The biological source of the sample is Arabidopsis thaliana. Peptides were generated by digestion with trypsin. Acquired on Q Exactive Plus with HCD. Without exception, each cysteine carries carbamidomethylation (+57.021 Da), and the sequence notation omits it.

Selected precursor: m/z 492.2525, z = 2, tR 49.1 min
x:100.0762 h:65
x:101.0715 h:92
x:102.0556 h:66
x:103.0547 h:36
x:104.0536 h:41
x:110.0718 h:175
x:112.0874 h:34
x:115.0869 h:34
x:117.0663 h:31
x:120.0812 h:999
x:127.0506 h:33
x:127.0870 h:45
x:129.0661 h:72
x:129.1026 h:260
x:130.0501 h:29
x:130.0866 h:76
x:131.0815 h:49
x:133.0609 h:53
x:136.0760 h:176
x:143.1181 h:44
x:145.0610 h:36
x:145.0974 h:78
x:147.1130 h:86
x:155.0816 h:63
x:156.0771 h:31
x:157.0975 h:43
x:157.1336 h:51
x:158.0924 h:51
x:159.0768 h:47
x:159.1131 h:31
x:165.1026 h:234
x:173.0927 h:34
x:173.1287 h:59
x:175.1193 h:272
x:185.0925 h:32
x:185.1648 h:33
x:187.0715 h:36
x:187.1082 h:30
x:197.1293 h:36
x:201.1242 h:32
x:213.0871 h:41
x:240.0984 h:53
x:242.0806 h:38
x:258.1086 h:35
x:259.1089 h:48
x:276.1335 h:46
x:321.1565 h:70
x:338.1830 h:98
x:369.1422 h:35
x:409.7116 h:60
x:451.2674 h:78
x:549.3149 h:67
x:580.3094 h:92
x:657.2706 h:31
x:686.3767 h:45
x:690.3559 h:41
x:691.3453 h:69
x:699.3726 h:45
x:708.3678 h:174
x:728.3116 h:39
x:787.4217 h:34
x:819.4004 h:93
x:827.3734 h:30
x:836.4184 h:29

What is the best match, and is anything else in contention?
FQQEIYR
Estimated confidence: very high

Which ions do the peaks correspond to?
imm Q: 101.0715
imm E: 102.0556
imm R-NH3: 112.0874
imm F: 120.0812
imm Y: 136.0760
y1-NH3: 158.0924
y1: 175.1193
internal QE-H2O: 240.0984
internal QE: 258.1086
b2-NH3: 259.1089
b2: 276.1335
y2-NH3: 321.1565
y2: 338.1830
y6-H2O++: 409.7116
y3: 451.2674
y4: 580.3094
y5-H2O: 690.3559
y5-NH3: 691.3453
y5: 708.3678
y6-NH3: 819.4004

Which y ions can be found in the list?
y1, y2, y3, y4 and y5.

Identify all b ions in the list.
b2.

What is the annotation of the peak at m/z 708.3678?
The identity of the m/z 708.3678 peak is y5: the last 5 residues (QEIYR), charge 1+.

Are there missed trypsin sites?
None.